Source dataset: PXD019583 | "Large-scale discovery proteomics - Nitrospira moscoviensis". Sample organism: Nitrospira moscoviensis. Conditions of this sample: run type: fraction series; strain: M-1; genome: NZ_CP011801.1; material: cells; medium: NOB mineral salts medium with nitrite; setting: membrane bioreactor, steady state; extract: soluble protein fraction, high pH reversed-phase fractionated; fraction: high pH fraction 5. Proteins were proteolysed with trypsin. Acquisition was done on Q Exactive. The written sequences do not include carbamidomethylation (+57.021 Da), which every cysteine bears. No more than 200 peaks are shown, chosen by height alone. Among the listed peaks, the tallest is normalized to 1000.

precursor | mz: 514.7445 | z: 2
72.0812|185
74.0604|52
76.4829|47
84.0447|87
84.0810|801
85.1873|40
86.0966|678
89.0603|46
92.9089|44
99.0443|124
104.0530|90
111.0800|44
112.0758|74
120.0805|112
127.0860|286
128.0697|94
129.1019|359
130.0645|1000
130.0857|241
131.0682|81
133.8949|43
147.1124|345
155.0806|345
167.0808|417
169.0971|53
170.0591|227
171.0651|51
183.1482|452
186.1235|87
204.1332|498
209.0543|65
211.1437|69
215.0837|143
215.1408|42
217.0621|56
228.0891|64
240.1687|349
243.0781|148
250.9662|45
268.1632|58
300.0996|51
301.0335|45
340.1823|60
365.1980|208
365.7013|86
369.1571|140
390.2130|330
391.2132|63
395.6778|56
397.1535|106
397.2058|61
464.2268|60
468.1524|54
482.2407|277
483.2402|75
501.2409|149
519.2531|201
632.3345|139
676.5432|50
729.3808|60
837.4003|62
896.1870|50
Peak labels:
147.1124: y1 +K
204.1332: y2 +G
390.2130: y3 +W
519.2531: y4 +E
632.3345: y5 +I
729.3808: y6 +P
365.1980: y6^2
243.0781: b2 +(pyro)-QM
300.0996: b3 +G
397.1535: b4 +P
129.1019: y1-H2O
130.0857: y1-NH3
186.1235: y2-H2O
501.2409: y4-H2O
84.0447: a1
215.0837: a2
369.1571: a4
268.1632: GPI internal
340.1823: PIE internal
397.2058: GPIE internal
84.0810: imm. K-NH3
86.0966: imm. L/I
104.0530: imm. M
365.7013: y6^2 iso1
391.2132: y3 iso1
Best hit: (pyro)-QMGPIEWGK
Certainty: 99%
Modified residues: cyclisation to pyroglutamate on the N-terminus; Precursor mass error: -5.1 ppm; Explained intensity: 50%; Backbone bonds with an ion: 7 of 8; Protein match: Cytochrome ubiquinol oxidase subunit I (NITMOv2_3643, A0A0K2GGF2); Protein positions: 523-531; Organism: Nitrospira moscoviensis; Observed mass: 1027.474 Da; Order not fixed by the main ion series: Q1-M2